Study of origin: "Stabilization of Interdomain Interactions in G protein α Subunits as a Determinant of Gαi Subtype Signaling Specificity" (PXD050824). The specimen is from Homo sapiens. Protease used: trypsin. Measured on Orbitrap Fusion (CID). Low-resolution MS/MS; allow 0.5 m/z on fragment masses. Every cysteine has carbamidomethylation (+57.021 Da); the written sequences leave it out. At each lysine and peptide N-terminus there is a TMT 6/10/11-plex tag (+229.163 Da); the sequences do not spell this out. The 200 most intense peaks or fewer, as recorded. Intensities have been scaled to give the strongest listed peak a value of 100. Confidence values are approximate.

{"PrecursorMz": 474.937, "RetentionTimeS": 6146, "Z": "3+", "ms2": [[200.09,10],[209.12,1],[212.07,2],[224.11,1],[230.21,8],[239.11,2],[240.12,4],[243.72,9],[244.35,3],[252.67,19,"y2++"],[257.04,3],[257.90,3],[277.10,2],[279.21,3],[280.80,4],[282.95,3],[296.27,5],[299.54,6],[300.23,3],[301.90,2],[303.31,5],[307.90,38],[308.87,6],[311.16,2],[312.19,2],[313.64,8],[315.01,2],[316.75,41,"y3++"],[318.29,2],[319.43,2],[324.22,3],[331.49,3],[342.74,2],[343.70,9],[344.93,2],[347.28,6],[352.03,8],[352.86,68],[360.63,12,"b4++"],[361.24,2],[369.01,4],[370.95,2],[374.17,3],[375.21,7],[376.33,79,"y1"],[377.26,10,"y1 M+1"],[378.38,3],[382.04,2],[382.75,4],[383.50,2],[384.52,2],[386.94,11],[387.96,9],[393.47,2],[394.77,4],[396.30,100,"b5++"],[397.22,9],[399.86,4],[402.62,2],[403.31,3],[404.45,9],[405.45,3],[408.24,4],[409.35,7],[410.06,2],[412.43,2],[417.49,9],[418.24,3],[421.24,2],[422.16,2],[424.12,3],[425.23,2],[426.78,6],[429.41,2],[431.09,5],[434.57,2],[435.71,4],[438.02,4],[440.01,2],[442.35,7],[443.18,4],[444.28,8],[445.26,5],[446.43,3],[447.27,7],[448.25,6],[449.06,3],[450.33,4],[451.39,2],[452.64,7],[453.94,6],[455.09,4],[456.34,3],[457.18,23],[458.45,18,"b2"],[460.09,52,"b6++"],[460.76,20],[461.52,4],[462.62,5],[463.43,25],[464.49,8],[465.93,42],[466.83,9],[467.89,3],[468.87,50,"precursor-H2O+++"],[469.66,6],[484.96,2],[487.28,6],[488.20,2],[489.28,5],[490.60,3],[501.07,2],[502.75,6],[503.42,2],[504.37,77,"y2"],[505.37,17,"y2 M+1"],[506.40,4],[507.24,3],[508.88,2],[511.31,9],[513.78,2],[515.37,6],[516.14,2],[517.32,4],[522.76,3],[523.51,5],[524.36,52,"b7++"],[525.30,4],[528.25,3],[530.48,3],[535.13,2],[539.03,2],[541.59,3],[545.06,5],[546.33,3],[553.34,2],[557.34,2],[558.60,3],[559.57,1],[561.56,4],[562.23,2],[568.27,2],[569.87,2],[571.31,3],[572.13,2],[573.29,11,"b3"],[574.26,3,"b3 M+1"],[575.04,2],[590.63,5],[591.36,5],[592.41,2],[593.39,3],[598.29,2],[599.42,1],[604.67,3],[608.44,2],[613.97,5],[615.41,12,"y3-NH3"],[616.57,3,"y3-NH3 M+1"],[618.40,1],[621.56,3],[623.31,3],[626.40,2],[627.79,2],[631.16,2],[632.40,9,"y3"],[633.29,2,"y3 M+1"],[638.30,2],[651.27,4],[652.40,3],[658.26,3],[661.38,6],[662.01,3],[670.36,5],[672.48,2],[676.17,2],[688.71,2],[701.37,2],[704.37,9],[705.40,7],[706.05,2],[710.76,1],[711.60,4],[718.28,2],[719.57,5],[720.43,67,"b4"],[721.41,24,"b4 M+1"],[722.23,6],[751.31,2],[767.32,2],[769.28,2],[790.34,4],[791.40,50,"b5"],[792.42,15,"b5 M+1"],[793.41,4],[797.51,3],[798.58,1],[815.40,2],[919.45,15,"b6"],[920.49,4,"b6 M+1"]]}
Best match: DLDFAQQK - 98%
Modified residues: only the fixed ones
Elemental formula: C58[13C]8H105N13[15N]2O19
Calculated monoisotopic mass: 1421.7920 Da
Explained intensity: 47%
Taxon: Homo sapiens
Order taken from the database: D1-L2